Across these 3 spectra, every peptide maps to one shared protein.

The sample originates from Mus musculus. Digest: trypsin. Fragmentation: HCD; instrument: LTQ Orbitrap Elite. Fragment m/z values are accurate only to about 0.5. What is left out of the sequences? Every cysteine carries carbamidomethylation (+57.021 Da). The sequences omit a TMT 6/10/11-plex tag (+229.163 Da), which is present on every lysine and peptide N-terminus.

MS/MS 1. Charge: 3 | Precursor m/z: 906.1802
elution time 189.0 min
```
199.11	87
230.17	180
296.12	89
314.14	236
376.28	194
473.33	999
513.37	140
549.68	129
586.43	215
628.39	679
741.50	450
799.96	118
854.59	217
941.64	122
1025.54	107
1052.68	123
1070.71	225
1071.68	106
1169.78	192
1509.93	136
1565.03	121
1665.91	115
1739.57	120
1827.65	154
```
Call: ALVDILSEVPESMFQEILPK (99%)
Ion assignments:
ion	m/z
y1+	376.28
y2+	473.33
b3+	513.37
y3+	586.43
b4+	628.39
b5+	741.50
b6+	854.59
b7+	941.64
b8-H2O+	1052.68
b8+	1070.71
b8+ M+1	1071.68
b9+	1169.78

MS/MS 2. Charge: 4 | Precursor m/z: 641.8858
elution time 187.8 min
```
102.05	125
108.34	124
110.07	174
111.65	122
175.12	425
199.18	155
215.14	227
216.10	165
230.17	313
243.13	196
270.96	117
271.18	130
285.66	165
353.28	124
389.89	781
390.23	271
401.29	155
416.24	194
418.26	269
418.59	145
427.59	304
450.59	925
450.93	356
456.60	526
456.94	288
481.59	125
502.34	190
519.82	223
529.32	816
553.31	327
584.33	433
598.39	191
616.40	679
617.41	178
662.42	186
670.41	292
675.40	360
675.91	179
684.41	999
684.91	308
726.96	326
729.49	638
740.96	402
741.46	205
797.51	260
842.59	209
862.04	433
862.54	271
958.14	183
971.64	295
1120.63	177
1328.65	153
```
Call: GEHQKELSILELLNTLLR (99%)
Ion assignments:
ion	m/z
imm. H	110.07
y1+	175.12
y2-NH3+	271.18
y3+	401.29
b2+	416.24
y4+	502.34
b5++	519.82
b3+	553.31
b6++	584.33
y5-H2O+	598.39
y5+	616.40
y5+ M+1	617.41
b8++	684.41
y6+	729.49
b9++	740.96
b10++	797.51
y7+	842.59
b11++	862.04
y8+	971.64

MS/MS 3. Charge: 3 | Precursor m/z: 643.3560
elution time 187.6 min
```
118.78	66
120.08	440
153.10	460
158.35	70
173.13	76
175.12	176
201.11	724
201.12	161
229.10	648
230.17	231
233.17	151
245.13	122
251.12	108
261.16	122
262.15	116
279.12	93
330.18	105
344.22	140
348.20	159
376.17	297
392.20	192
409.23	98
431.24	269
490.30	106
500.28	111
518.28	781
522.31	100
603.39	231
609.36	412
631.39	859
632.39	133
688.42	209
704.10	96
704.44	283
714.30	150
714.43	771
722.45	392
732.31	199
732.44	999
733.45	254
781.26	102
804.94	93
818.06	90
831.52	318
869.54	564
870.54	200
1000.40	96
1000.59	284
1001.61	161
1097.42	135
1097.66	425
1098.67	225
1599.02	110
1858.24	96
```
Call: NSSLTVPMFLSLFSR (99%)
Ion assignments:
ion	m/z
imm. F	120.08
y1+	175.12
y2-NH3+	245.13
y2+	262.15
b1+	344.22
y3-NH3+	392.20
y3+	409.23
b2+	431.24
a3+	490.30
b3-H2O+	500.28
b3+	518.28
y4+	522.31
a4+	603.39
y5+	609.36
b4+	631.39
b4+ M+1	632.39
b11++	704.10
b5-H2O+	714.43
y6+	722.45
b5+	732.44
b5+ M+1	733.45
b6+	831.52
y7+	869.54
y7+ M+1	870.54
y8+	1000.59
y8+ M+1	1001.61
y9+	1097.66
y9+ M+1	1098.67

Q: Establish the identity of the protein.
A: Myb-binding protein 1A (Mybbp1a, Q7TPV4).

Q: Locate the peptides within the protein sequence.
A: ALVDILSEVPESMFQEILPK (178-197), NSSLTVPMFLSLFSR (985-999), GEHQKELSILELLNTLLR (1074-1091).

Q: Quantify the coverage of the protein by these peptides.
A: 53 of 1344 residues, which is 4%.